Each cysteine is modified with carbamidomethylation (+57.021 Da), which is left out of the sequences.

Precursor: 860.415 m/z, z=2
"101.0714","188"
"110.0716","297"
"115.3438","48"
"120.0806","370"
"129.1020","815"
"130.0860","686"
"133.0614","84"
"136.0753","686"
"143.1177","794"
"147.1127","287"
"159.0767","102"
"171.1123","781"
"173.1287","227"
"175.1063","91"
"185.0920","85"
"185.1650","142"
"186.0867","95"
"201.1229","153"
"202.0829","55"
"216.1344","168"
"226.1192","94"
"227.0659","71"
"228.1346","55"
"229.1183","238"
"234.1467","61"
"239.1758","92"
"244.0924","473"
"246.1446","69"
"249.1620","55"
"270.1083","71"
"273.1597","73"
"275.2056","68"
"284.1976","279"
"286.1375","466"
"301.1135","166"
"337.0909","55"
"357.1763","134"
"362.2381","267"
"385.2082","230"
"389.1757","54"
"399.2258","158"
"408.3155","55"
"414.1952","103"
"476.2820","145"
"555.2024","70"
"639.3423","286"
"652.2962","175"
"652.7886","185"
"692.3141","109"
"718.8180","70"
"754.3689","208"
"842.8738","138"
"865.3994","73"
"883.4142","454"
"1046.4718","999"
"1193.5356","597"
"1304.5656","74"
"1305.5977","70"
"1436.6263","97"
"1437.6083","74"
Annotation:
147.1127,y1
275.2056,y2
362.2381,y3
476.2820,y4
639.3423,y5
754.3689,y6
883.4142,y7
1046.4718,y8
1193.5356,y9
1436.6263,y11
718.8180,y11 2+
171.1123,b2
284.1976,b3
399.2258,b4
129.1020,y1-H2O
130.0860,y1-NH3
865.3994,y7-H2O
1304.5656,y10-NH3
652.2962,y10-H2O 2+
652.7886,y10-NH3 2+
143.1177,a2
201.1229,internal ID-CO
202.0829,internal NS
216.1344,internal SK
229.1183,internal ID
244.0924,internal DQ
357.1763,internal IDQ
555.2024,internal FYED
101.0714,Imm-Q
120.0806,Imm-F
136.0753,Imm-Y
Possible identities:
1. GLIDQFYEDYNSKK, high
Molecular formula: C78H114N18O26
Bond coverage: 12 of 13
Protein match: Clathrin light chain (DASC09_015600, A0AAV5QIM8)
Residues: 126-139
Residues whose order the peaks leave open: G1-L2

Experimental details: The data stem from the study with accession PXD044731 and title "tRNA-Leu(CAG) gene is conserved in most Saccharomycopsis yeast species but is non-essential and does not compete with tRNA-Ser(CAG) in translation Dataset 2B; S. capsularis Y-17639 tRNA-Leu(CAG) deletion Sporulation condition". Derived from Saccharomycopsis capsularis. The sample: strain: NRRL Y-17639; genotype: tRNA-Leu(CAG) deletion; material: cells; treatment: sporulation condition; medium: YM agar; time: 24 days at 25 °C. Protein cleavage by trypsin. Spectrometer: Q Exactive. Where isotope peaks gave a fragment's charge, it was converted to its singly charged m/z.